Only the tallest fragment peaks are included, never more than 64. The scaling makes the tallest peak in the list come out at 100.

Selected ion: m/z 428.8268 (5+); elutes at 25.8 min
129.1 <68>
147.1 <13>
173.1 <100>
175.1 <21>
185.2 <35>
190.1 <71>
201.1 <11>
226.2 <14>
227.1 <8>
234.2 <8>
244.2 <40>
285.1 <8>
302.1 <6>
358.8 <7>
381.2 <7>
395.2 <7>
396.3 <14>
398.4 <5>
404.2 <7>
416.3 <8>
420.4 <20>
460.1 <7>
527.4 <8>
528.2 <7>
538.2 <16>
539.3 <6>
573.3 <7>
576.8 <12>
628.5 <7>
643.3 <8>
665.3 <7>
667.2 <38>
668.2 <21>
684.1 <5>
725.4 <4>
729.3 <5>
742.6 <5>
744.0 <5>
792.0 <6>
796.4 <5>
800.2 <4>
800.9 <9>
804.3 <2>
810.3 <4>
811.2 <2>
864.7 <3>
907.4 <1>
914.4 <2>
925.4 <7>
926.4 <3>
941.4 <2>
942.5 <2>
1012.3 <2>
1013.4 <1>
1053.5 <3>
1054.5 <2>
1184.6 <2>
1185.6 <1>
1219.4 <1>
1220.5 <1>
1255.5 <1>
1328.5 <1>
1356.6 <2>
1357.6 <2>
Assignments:
- 129.1: y1-H2O
- 147.1: y1
- 173.1: a2
- 201.1: b2
- 226.2: y2-H2O
- 244.2: y2
- 381.2: y3
- 395.2: b4-H2O
- 527.4: y8++
- 538.2: b14+++
- 576.8: y14+++
- 665.3: y5
- 796.4: y6
- 864.7: y14++
- 925.4: y7
- 926.4: y7 isotope
- 1053.5: y8
- 1054.5: y8 isotope
- 1184.6: y9
- 1185.6: y9 isotope
- 1255.5: y10
Possible sequences:
#1 SILVKDTQAMKEMHFHPK, 99%
Modified residues: none
Formula: C95H154N26O26S2
Monoisotopic mass: 2139.0969 Da
Backbone bonds with an ion: 12 of 17
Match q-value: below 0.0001
Observed mass: 2139.098 Da
Order not fixed by the main ion series: S1-I2, L3-V4, K5-Q8

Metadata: Enzyme used for proteolysis: trypsin. How were the spectra acquired? On Orbitrap Fusion, using HCD. Fragment m/z values are accurate only to about 0.5.